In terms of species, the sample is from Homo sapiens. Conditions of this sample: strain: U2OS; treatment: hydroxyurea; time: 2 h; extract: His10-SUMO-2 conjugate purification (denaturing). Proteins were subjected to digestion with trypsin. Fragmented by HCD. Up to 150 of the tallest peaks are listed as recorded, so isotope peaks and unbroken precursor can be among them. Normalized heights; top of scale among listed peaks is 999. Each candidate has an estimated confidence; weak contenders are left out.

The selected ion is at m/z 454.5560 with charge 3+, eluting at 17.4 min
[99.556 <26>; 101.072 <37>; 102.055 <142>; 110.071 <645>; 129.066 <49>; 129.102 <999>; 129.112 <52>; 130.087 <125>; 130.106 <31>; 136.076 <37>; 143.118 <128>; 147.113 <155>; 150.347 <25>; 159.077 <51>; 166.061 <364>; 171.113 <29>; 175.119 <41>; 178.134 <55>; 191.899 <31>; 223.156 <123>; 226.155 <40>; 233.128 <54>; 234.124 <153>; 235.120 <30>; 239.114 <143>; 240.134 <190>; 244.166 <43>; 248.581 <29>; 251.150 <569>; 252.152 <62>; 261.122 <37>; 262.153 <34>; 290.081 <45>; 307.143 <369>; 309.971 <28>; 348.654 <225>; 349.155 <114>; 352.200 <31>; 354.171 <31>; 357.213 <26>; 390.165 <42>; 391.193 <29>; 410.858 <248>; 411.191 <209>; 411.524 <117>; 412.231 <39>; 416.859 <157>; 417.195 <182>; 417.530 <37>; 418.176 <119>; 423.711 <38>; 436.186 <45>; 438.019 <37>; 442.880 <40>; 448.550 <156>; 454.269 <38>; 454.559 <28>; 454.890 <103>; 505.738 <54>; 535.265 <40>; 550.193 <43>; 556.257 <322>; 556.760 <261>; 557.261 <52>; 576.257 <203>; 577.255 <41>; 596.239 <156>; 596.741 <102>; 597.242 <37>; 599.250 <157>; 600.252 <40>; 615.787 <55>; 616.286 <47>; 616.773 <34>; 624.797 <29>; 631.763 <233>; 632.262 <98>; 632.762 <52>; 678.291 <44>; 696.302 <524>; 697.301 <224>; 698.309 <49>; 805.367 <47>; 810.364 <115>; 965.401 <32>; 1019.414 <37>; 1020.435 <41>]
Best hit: LHTGEKPYEC[+57.0215]K
Confidence: low, 50%
Other candidates: IHTGEKPYEC[+57.0215]K [low, 50%]
Ions assigned (first sequence): 102.06 Imm-E; 110.07 Imm-H; 129.10 y1-H2O; 130.09 y1-NH3; 130.11 y1-H2O isotope; 136.08 Imm-Y; 147.11 y1; 159.08 internal TG; 223.16 a2; 226.16 internal KP; 233.13 internal PY-CO; 239.11 internal HT; 251.15 b2; 252.15 b2 isotope; 261.12 internal PY; 290.08 internal EC[+57.0215]; 307.14 y2; 348.65 y5 2+; 349.16 y5 2+ isotope; 352.20 b3; 390.17 internal PYE; 416.86 y10 3+; 417.20 y10 3+ isotope; 417.53 y10 3+ 2nd isotope; 418.18 y3-H2O; 436.19 y3; 448.55 prec-H2O 3+; 454.56 prec 3+; 505.74 y8 2+; 550.19 internal PYEC[+57.0215]; 556.26 y9 2+; 556.76 y9 2+ isotope; 557.26 y9 2+ 2nd isotope; 599.25 y4; 600.25 y4 isotope; 615.79 y10-H2O 2+; 616.29 y10-H2O 2+ isotope; 678.29 y5-H2O; 696.30 y5; 697.30 y5 isotope; 698.31 y5 2nd isotope